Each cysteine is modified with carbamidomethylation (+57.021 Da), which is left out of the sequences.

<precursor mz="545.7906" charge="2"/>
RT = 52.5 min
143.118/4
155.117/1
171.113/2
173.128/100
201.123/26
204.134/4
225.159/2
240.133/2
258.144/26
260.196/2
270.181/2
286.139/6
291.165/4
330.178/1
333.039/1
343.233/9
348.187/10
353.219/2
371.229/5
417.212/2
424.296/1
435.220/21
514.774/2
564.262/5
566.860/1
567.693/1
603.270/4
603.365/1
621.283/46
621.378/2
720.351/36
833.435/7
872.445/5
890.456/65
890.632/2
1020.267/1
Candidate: TVGLVGESGSGK 99%
Mods: none
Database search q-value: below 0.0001
Residues the ladder does not order: T1-V2, G11-K12
Annotation: 143.118 internal-GL-28 | 171.113 internal-GL | 173.128 a2 | 201.123 b2 | 204.134 y2 | 240.133 b3-18 | 258.144 b3 | 270.181 internal-VGL | 286.139 internal-VGE | 291.165 y3 | 330.178 y4-18 | 343.233 a4 | 348.187 y4 | 353.219 b4-18 | 371.229 b4 | 417.212 y5-18 | 435.220 y5 | 564.262 y6 | 603.270 y7-18 | 621.283 y7 | 720.351 y8 | 833.435 y9 | 872.445 y10-18 | 890.456 y10

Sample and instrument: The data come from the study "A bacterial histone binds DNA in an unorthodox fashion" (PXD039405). Experimental condition: organism: Bdellovibrio bacteriovorus; material: cells; extract: whole cell extract; method: Q Exactive, HCD, 120 min gradient. Cleavage enzyme: trypsin. Precursors were fragmented using HCD.